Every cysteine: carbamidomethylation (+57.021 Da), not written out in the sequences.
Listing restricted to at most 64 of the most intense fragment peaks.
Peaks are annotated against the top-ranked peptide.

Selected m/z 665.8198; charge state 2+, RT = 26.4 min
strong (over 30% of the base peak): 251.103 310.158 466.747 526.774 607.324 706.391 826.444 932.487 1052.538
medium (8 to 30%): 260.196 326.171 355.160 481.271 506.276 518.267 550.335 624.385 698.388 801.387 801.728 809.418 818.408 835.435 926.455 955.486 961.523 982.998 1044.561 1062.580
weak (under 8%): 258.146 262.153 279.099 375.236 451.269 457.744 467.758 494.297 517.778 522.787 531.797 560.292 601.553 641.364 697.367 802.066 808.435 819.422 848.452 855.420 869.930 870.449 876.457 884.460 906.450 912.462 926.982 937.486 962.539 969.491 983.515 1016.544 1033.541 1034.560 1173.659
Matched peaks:
ion	m/z
y2	260.196
y4	494.297
y5	641.364
y6	698.388
y7	826.444
y8	955.486
y9	1052.538
y9++	526.774
b2	279.099
y7-H2O	808.435
y7-NH3	809.418
a2	251.103
int. PEQ	355.160
Top candidate: DYPEQGFSFIK, 99%
Modified residues: none | Chemical formula: C63H87N13O19 | Theoretical neutral mass: 1329.6241 Da | Mass error: +0.7 ppm | Explained intensity: 40% | Backbone bonds with an ion: 7 of 10 | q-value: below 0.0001 | Order not fixed by the main ion series: D1-Y2, S8-F9, I10-K11

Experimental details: Sample origin: Myxococcus xanthus. Sample conditions: material: cells; treatment: biotin 100 µM and cephalexin 35 µg/ml; time: 4 h; medium: 1% CTT liquid medium; extract: streptavidin enrichment of biotinylated proteins, on-bead tryptic digest. Protein digestion was performed with trypsin. Run on Orbitrap Exploris 480, fragmented with HCD.